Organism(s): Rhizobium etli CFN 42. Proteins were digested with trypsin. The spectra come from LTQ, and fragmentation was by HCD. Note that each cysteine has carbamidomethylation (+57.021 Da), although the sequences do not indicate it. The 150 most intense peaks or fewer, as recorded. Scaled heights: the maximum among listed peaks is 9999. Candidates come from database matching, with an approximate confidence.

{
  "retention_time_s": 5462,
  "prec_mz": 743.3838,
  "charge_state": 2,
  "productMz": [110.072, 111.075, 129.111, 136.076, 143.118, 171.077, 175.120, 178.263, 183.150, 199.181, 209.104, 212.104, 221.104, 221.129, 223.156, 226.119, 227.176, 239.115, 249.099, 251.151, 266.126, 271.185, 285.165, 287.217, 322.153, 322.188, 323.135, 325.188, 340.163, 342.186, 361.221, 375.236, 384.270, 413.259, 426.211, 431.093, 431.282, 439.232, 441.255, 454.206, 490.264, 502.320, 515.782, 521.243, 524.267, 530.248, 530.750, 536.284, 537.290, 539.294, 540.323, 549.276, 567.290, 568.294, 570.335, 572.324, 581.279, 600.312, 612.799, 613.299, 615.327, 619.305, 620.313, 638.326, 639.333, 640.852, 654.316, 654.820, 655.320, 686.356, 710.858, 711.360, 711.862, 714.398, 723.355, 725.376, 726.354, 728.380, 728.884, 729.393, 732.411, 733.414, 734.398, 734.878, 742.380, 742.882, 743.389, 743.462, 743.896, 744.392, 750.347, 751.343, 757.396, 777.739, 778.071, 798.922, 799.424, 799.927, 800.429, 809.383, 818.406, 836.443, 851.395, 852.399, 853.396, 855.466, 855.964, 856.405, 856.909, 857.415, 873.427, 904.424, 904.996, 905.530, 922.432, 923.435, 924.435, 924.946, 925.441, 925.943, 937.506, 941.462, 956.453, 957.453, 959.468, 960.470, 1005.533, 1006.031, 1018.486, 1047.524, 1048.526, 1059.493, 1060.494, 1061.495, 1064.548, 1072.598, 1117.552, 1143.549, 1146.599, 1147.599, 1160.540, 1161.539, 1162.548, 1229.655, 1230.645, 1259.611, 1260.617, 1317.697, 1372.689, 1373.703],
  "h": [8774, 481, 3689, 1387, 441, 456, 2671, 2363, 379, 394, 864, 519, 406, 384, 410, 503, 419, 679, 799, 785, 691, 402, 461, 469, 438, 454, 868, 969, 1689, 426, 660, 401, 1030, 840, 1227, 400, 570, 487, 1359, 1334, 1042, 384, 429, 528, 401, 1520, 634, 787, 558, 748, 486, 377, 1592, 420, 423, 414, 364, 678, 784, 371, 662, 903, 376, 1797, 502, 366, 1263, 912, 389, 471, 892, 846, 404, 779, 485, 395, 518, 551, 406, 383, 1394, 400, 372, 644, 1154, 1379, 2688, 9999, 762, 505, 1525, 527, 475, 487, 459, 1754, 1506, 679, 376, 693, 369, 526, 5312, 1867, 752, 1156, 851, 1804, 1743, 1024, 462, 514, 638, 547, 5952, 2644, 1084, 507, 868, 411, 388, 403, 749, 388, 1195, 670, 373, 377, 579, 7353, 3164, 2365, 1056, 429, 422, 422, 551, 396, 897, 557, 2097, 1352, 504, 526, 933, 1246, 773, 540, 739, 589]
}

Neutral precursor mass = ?
The neutral mass is 1484.753 Da, from (m/z − 1.00728) × 2.

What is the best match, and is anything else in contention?
ILVTHATMEESVR
Assignment confidence: very likely, 90%

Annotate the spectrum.
110.072 = Imm-H, 111.075 = Imm-H iso1, 175.120 = y1, 199.181 = a2, 227.176 = b2, 361.221 = y3, 490.264 = y4, 521.243 = y9-H2O(2+), 530.248 = y9(2+), 530.750 = y9(2+) iso1, 619.305 = y5, 620.313 = y5 iso1, 734.878 = prec-NH3(2+), 743.389 = prec(2+), 743.896 = prec(2+) iso1, 744.392 = prec(2+) iso2, 750.347 = y6, 751.343 = y6 iso1, 851.395 = y7, 852.399 = y7 iso1, 853.396 = y7 iso2, 904.424 = y8-H2O, 922.432 = y8, 923.435 = y8 iso1, 924.435 = y8 iso2, 925.441 = y8 iso3, 1059.493 = y9, 1060.494 = y9 iso1, 1061.495 = y9 iso2, 1160.540 = y10, 1161.539 = y10 iso1, 1162.548 = y10 iso2, 1259.611 = y11, 1260.617 = y11 iso1, 1372.689 = y12, 1373.703 = y12 iso1

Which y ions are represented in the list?
y1, y3, y4, y5, y6, y7, y8, y9, y10, y11 and y12.